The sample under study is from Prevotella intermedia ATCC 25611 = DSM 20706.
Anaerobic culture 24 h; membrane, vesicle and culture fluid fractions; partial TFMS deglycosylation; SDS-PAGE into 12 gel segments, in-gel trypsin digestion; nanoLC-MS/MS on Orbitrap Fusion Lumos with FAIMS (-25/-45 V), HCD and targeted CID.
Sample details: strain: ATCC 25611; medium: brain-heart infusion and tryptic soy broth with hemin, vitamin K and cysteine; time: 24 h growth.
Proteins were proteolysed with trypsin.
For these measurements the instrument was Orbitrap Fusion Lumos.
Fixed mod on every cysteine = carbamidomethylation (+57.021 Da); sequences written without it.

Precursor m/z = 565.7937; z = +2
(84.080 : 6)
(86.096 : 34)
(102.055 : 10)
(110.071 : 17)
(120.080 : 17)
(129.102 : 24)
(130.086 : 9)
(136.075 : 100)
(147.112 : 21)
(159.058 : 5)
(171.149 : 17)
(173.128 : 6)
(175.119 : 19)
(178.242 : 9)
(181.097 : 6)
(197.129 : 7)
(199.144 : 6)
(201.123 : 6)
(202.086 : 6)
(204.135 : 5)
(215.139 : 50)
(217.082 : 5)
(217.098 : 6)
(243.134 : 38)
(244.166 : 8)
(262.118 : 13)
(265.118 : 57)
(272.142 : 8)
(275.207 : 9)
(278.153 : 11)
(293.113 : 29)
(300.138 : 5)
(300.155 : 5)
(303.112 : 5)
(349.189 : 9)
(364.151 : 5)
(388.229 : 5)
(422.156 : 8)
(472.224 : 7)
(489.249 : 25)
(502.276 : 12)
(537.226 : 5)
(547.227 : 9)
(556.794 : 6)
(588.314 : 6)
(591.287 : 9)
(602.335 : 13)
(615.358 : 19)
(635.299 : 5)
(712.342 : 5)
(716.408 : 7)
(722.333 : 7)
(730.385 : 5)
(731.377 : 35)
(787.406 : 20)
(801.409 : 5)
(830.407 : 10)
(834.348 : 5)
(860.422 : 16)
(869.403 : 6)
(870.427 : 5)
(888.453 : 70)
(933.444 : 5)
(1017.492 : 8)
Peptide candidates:
#1 LETGDLNNVR: 99%
Modifications: none
Calculated monoisotopic mass: 1129.5728 Da
Precursor error: +0.1 ppm
Explained intensity: 32%
Cleavages seen: 8 of 9
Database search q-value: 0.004
Precursor neutral mass: 1129.573 Da
Cleavage: one end was not made by the enzyme
Order not shown by the fragments: N8-V9
Explained peaks: 86.096 [Imm-L/I], 102.055 [Imm-E], 175.119 [y1], 215.139 [a2], 243.134 [b2], 388.229 [y3], 502.276 [y4], 556.794 [precursor-H2O++], 615.358 [y5], 730.385 [y6], 787.406 [y7], 888.453 [y8], 1017.492 [y9]